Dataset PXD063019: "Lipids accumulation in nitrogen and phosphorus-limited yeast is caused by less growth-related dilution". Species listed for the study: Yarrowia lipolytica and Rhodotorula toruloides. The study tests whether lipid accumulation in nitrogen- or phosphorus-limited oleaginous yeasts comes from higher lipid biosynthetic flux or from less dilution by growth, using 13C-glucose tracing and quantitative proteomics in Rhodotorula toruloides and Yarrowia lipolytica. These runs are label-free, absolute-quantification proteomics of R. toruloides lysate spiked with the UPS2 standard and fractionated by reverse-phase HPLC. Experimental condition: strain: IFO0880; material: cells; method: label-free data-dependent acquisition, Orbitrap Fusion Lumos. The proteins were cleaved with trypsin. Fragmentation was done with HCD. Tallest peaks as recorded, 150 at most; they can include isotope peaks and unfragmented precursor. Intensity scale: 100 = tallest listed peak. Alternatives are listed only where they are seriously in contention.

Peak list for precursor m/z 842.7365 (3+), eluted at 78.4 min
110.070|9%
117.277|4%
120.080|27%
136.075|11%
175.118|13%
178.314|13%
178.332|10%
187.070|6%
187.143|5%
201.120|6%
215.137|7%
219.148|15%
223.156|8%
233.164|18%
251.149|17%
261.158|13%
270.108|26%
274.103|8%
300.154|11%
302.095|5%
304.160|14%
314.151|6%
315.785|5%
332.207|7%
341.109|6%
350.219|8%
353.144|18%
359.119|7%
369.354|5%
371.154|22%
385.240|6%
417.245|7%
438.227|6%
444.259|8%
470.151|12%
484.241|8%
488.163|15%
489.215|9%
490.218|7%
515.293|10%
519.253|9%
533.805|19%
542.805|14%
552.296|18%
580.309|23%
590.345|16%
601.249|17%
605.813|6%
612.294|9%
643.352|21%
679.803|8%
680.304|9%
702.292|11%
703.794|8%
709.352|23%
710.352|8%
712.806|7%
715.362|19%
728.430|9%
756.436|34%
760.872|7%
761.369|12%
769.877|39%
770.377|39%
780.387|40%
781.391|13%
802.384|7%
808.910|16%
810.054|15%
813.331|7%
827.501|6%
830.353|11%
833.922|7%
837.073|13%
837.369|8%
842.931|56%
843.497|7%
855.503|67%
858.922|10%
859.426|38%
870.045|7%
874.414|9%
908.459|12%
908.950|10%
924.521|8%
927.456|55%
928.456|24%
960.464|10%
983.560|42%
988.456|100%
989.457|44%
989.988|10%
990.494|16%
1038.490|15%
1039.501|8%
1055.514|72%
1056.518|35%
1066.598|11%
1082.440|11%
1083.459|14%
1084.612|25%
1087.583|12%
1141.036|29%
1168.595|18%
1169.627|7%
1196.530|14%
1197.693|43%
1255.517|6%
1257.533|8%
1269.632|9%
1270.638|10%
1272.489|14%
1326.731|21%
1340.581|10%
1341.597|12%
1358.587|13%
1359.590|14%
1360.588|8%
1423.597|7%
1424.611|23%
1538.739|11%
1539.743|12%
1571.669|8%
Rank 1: HLVMAYSGEPGDTIQFAEYIER
How sure: high
Alternatives: none
Elemental formula: C113H168N28O36S; Monoisotopic mass: 2525.1897 Da; Error: -0.8 ppm; Explained intensity: 51%; Bonds covered: 17 of 21; Neutral mass: 2525.188 Da; Stretches of unproven order: H1-L2, M4-A5, P10-D12
Fragment matches:
| m/z | ion |
|---|---|
| 988.456 | b9 |
| 1055.514 | y8 |
| 927.456 | y7 |
| 989.457 | b9 isotope |
| 780.387 | y6 |
| 770.377 | y13^2+ isotope |
| 769.877 | y13^2+ |
| 859.426 | b8 |
| 1056.518 | y8 isotope |
| 120.080 | imm(F) |
| 270.108 | PGD internal |
| 928.456 | y7 isotope |
| 709.352 | y5 |
| 580.309 | y4 |
| 371.154 | SGEP internal |
| 715.362 | b6 |
| 552.296 | b5 |
| 1168.595 | y9 |
| 251.149 | b2 |
| 1038.490 | y8-17 |
| 1359.590 | b13 isotope |
| 304.160 | y2 |
| 837.073 | parent-17^3+ |
| 1358.587 | b13 |
| 175.118 | y1 |
| 781.391 | y6 isotope |
| 1539.743 | y13 isotope |
| 761.369 | y13-17^2+ |
| 136.075 | imm(Y) |
| 1538.739 | y13 |
| 1270.638 | y10 isotope |
| 960.464 | a9 |
| 1340.581 | b13-18 |
| 612.294 | PGDTIQ internal |
| 110.070 | imm(H) |
| 680.304 | b13^2+ isotope |
| 519.253 | y8-18^2+ |
| 1269.632 | y10 |
| 484.241 | PGDTI internal |
| 1257.533 | b12 |
| 274.103 | SGE internal |
| 710.352 | y5 isotope |
| 350.219 | b3 |
| 223.156 | a2 |
| 1039.501 | y8-17 isotope |
| 1360.588 | b13 2nd isotope |
| 679.803 | b13^2+ |
| 802.384 | b7 |
| 215.137 | TI internal |
| 417.245 | y3 |
| 332.207 | b3-18 |
| 760.872 | y13-18^2+ |
| 187.070 | GE internal |
| 187.143 | TI-28 internal |